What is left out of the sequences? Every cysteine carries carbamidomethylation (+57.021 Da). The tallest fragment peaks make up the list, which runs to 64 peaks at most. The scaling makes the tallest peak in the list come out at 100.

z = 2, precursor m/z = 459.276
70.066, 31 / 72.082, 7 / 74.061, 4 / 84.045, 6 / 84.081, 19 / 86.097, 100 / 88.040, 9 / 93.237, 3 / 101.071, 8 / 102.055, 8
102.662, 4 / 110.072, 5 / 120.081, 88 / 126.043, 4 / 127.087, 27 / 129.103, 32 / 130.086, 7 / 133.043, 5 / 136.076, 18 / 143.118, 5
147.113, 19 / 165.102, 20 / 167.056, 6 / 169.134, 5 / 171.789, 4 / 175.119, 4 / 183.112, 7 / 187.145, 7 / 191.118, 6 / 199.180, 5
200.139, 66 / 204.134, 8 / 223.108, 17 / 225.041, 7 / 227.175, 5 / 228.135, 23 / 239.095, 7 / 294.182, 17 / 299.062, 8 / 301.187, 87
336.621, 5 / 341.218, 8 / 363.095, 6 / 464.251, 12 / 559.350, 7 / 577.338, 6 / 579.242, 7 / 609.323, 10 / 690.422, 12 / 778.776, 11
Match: NLIIYPGK
Posterior probability: 99%
Formula: C44H72N10O11 | Calculated mass: 916.5382 Da | Source protein: Aminotransferase class V domain-containing protein (GSPATT00034177001, A0C1N3) | Order not shown by the fragments: N1-L2
Peak annotations: y_1+ +K = 147.113 | y_2+ +G = 204.134 | y_3+ +P = 301.187 | y_4+ +Y = 464.251 | y_5+ +I = 577.338 | y_6+ +I = 690.422 | b_2+ +NL = 228.135 | b_3+ +I = 341.218 | y_1-H2O+ = 129.103 | y_1-NH3+ = 130.086 | a_2+ = 200.139 | internal LI-CO = 199.180 | internal LI = 227.175 | imm. P = 70.066 | imm. K-NH3 = 84.081 | imm. L/I = 86.097 | imm. Y = 136.076

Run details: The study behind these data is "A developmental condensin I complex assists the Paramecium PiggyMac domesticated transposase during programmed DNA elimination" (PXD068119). Sample species: Paramecium tetraurelia. The study asks how the Paramecium PiggyMac (Pgm) domesticated transposase and its PgmL partners are targeted during programmed DNA elimination. Proximity labelling proteomes of Pgm and PgmL4a revealed condensin I subunits, and immunoprecipitations of a developmental condensin tested its physical links to the cleavage machinery. Digestion enzyme: trypsin. Instrument used: timsTOF Pro 2.